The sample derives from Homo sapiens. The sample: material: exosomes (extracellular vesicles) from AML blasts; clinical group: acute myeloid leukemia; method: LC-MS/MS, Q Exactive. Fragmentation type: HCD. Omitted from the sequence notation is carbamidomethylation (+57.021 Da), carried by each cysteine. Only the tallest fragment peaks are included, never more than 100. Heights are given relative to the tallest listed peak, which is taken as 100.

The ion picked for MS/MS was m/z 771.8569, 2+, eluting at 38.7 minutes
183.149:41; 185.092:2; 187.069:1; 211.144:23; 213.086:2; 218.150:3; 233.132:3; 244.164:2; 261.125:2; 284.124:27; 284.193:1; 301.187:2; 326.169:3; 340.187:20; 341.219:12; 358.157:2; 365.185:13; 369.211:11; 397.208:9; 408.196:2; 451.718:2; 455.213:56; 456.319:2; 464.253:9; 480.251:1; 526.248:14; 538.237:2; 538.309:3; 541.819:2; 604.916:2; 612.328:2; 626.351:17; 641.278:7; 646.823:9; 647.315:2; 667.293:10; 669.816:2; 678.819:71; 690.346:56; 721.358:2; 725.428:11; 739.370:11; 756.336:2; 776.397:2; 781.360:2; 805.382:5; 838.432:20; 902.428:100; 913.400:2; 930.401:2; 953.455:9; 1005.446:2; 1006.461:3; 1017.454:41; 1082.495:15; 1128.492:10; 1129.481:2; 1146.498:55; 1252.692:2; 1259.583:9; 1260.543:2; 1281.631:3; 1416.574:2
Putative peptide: ADPIEDPDPEVM(+15.99)AK (confident)
PTMs: oxidation on M12; Elemental formula: C65H103N15O26S; Error: +4.7 ppm; Bond coverage: 10 of 13; Protein match: Heterogeneous nuclear ribonucleoprotein Q (SYNCRIP, O60506); Position in protein: 323-336; Stretches of unproven order: A1-D2, P9-E10, A13-K14
Peak identities: 183.149: int. PI-CO; 185.092: int. DP-CO; 187.069: b2; 211.144: int. PI; 213.086: int. DP; 218.150: y2; 284.124: b3; 301.187: y3-CH4SO; 326.169: int. DPI; 340.187: int. PIE; 365.185: y3; 369.211: a4; 397.208: b4; 451.718: y8++; 455.213: int. DPIE; 464.253: y4; 526.248: b5; 626.351: y6-CH4SO; 641.278: b6; 646.823: y12-CH4SO++; 667.293: int. PIEDPD; 669.816: y12-H2O++; 678.819: y12++; 690.346: y6; 805.382: y7; 838.432: y8-CH4SO; 902.428: y8; 953.455: y9-CH4SO; 1017.454: y9; 1082.495: y10-CH4SO; 1128.492: y10-H2O; 1146.498: y10; 1259.583: y11